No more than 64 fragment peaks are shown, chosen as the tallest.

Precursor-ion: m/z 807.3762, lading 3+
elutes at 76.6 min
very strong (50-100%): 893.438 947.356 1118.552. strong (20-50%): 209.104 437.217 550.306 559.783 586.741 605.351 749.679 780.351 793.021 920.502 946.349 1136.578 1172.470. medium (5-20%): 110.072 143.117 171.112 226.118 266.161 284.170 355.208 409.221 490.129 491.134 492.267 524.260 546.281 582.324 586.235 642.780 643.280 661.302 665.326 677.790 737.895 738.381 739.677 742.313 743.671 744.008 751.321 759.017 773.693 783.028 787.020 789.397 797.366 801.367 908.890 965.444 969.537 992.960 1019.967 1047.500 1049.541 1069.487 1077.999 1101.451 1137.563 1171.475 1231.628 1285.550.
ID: no confident match
Neutral mass: 2419.107 Da

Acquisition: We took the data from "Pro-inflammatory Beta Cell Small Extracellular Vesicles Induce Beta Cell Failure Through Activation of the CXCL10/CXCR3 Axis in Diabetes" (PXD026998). Species of origin: Mus musculus. The sample: strain: MIN6; material: small extracellular vesicles from beta cells; treatment: pro-inflammatory cytokines. The enzyme used for digestion was trypsin. MS instrument: Orbitrap Fusion Lumos | fragmentation: HCD.